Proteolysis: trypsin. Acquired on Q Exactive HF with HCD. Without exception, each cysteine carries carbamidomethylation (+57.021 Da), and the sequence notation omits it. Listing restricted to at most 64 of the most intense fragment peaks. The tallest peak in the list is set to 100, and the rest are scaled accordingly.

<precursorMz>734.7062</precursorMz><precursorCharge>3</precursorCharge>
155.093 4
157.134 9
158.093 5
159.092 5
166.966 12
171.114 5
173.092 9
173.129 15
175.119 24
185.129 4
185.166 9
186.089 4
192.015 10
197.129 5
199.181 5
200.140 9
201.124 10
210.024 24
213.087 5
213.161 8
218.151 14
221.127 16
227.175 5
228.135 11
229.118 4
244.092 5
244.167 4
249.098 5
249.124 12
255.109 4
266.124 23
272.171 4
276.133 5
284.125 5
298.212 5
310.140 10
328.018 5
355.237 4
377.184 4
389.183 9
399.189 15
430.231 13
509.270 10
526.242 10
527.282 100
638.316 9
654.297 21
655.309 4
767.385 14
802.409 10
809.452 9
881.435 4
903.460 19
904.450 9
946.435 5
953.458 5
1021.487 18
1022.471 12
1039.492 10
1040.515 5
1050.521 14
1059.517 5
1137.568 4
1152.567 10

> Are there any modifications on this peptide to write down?
Nope.

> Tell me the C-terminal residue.
Lysine, symbol K.

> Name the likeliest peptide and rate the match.
HQPYQLNASLFTFQPPDAK
Chance of being right: 99%

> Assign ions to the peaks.
y2 = 218.151, y4 = 430.231, y5 = 527.282, y7 = 802.409, y8 = 903.460, y9 = 1050.521, b2 = 266.124, b4 = 526.242, b5 = 654.297, b6 = 767.385, b7 = 881.435, b9 = 1039.492, b10 = 1152.567, y2-H2O = 200.140, y2-NH3 = 201.124, y5-H2O = 509.270, y6-NH3 = 638.316, b2-NH3 = 249.098, b4-NH3++ = 255.109, b9-H2O = 1021.487, b9-NH3 = 1022.471, int NA-CO = 158.093, int NA = 186.089, int PD = 213.087, int FT-CO = 221.127, int LN = 228.135, int FT = 249.124, int FQ = 276.133, int PDA = 284.125, int PPD = 310.140, int TFQ = 377.184, int QPY = 389.183

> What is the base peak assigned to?
m/z 527.282 is y5: the last 5 residues (PPDAK), charge 1+.

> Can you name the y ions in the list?
y2, y4, y5, y7, y8 and y9.

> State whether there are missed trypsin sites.
The peptide contains none.